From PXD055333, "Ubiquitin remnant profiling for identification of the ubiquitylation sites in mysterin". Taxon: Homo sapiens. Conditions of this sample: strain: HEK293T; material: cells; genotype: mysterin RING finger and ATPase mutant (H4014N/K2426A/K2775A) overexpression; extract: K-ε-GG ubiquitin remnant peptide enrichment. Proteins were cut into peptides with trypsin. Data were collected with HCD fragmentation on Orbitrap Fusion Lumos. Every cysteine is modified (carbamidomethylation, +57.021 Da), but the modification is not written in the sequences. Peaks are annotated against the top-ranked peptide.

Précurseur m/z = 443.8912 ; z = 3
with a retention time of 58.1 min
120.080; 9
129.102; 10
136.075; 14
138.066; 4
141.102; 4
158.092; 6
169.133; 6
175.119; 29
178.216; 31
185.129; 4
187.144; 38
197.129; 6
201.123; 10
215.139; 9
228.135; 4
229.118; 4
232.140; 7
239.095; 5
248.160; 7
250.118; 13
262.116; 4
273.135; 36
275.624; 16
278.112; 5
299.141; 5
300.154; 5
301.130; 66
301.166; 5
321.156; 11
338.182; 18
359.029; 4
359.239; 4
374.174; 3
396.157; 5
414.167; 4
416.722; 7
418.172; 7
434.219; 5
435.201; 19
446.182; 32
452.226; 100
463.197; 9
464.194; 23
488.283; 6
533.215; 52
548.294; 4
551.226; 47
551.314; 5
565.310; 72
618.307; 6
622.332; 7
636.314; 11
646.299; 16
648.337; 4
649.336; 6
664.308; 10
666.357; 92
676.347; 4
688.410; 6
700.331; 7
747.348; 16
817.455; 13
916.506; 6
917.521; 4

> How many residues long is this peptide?
Residue count: 10.

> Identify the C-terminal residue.
Arginine, R.

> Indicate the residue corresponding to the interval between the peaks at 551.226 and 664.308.
Spacing 113.082 -> leucine or isoleucine (L/I), residue mass 113.084.

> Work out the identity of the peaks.
ion	m/z
imm. Y	136.075
y1-NH3	158.092
y1	175.119
IT-CO internal	187.144
IT-H2O internal	197.129
SI internal	201.123
IT internal	215.139
IN internal	228.135
NY-CO internal	250.118
a2	273.135
NY internal	278.112
b2	301.130
y2-NH3	321.156
y2	338.182
b6-H2O^2	374.174
YYS-H2O internal	396.157
YYS internal	414.167
y3-NH3	435.201
b3-H2O	446.182
y3	452.226
b3	464.194
b4-H2O	533.215
b4	551.226
y4	565.310
a5	636.314
b5-H2O	646.299
y5-NH3	649.336
b5	664.308
y5	666.357
b6-H2O	747.348

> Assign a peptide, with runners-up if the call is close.
HYYSITINYR
Certainty: 99%

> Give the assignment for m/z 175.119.
m/z: 175.119 | Ion: y1 | Description: the last residue (R), charge 1+